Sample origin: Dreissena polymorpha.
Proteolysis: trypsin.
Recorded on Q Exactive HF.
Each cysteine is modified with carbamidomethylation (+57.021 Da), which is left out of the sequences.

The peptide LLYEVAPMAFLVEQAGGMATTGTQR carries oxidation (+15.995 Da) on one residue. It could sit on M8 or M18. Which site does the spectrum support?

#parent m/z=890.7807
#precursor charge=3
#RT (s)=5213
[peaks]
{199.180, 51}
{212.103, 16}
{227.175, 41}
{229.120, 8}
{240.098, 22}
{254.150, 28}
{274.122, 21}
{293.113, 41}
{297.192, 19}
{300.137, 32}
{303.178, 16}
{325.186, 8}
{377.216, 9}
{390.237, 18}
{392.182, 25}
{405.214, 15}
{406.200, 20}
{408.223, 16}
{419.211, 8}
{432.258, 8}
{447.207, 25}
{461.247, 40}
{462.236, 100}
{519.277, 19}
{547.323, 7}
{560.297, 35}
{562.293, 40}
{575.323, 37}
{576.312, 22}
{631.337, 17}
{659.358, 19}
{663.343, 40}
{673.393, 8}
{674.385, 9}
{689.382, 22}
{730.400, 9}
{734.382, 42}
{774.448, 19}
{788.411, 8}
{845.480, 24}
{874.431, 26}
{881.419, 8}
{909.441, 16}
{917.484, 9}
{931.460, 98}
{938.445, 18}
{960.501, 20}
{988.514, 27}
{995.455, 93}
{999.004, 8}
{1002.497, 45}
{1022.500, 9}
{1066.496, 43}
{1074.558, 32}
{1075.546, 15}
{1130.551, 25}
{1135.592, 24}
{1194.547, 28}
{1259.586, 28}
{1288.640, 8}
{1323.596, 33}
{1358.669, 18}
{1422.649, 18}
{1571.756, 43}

M18 accounts for y10 at 995.455, y11 at 1066.496 and y13 at 1323.596, which M8 cannot do. The modification resides on M18; written in full, LLYEVAPMAFLVEQAGGM[+15.9949]ATTGTQR.

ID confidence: near certain
Fragment assignments: y2 303.18, y4 461.25, y5 562.29, y6 663.34, y7 734.38, y8 881.42, y9 938.45, y10 995.46, y11 1066.50, y12 1194.55, y13 1323.60, y14 1422.65, b2 227.18, b3 390.24, b4 519.28, b6 689.38, b8 917.48, b9 988.51, b10 1135.59, y10-CH4SO 931.46, y11-CH4SO 1002.50, y12-CH4SO 1130.55, y14-CH4SO 1358.67, a2 199.18, internal-APM 300.14, internal-YEV 392.18, internal-LYE 406.20, internal-PMAF 447.21, internal-PMAFLV 659.36